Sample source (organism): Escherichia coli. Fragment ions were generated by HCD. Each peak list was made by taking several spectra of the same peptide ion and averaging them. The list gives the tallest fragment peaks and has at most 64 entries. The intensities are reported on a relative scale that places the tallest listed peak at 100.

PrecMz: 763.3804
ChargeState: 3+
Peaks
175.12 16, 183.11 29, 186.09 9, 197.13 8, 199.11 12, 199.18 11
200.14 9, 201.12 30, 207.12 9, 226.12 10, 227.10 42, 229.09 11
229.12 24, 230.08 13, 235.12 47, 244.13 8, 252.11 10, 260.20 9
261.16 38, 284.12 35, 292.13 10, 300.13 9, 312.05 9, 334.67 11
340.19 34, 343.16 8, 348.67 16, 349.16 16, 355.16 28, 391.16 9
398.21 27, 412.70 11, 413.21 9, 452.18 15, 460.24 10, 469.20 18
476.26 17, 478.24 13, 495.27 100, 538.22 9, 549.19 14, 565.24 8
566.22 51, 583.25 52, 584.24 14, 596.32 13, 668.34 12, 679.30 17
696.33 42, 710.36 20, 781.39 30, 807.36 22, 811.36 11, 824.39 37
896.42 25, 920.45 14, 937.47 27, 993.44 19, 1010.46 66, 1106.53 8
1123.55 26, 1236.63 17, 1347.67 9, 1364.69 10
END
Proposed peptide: LDPGEANNIQLINDANTPHNK
ID confidence: 0.99
Next best: n/a
Modified residues: none; Theoretical neutral mass: 2287.1193 Da
Peak annotations:
495.27: y4
1010.46: y9
583.25: PGEANN internal
261.16: y2
284.12: PGE internal
781.39: y7
201.12: a2
355.16: PGEA internal
398.21: y3
1123.55: y10
896.42: y8
229.12: b2
710.36: y6
993.44: y9-NH3
469.20: PGEAN internal
679.30: b7-H2O
1236.63: y11
349.16: PHN internal
584.24: PGEANN internal iso1
596.32: y5
478.24: y4-NH3
811.36: b8
1364.69: y12
300.13: ANN internal
413.21: ANNI internal
1347.67: y12-NH3
343.16: IND internal
244.13: y2-NH3
1106.53: y10-NH3